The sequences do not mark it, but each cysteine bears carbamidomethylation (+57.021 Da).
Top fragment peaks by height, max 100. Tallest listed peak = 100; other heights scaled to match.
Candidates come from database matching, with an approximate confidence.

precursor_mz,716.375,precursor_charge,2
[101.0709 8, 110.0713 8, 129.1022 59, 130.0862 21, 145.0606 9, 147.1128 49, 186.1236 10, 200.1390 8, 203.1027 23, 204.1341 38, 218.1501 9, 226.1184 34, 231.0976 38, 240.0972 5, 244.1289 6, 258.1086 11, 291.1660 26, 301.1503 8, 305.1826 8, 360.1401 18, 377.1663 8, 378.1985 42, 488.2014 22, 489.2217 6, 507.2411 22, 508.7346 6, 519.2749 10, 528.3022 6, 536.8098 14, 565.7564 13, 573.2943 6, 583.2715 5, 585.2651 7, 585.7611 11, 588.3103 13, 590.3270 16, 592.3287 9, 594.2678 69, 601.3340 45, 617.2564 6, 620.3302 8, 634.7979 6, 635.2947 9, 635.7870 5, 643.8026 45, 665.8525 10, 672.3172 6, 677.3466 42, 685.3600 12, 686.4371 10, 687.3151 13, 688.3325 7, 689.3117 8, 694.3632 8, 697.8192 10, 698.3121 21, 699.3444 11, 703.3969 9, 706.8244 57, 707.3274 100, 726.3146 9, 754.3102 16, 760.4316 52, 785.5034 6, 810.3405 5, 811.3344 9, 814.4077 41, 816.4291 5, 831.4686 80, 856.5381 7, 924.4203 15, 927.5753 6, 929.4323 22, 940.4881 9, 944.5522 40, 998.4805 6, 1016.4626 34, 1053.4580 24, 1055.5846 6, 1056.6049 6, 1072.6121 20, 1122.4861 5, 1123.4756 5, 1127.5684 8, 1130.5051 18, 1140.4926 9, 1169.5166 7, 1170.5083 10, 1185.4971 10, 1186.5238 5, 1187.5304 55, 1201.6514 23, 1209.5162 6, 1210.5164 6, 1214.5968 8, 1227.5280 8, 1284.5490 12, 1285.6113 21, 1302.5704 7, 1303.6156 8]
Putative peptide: TEEQLAGIRESAK
Confidence in the match: very high
Modified residues: none; Matched intensity: 34%; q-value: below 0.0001; Taxon: Bacteroides intestinalis; Observed mass: 1430.735 Da; Stretches of unproven order: G7-I8, R9-E10
Peak identities: {"147.1128": "y1", "218.1501": "y2", "305.1826": "y3", "590.3270": "y5", "760.4316": "y7", "831.4686": "y8", "944.5522": "y9", "1072.6121": "y10", "536.8098": "y10²⁺", "1201.6514": "y11", "601.3340": "y11²⁺", "665.8525": "y12²⁺", "231.0976": "b2", "360.1401": "b3", "488.2014": "b4", "672.3172": "b6", "1127.5684": "b10", "1214.5968": "b11", "129.1022": "y1-H2O", "130.0862": "y1-NH3", "200.1390": "y2-H2O", "573.2943": "y5-NH3", "1055.5846": "y10-NH3", "592.3287": "y11-H2O²⁺", "583.2715": "b5-H2O", "203.1027": "a2", "101.0709": "imm. Q"}

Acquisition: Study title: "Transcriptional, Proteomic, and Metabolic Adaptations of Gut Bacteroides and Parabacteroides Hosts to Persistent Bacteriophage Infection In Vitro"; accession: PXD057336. Peptides were produced with trypsin as the protease. Measured on Orbitrap Exploris 480 (HCD).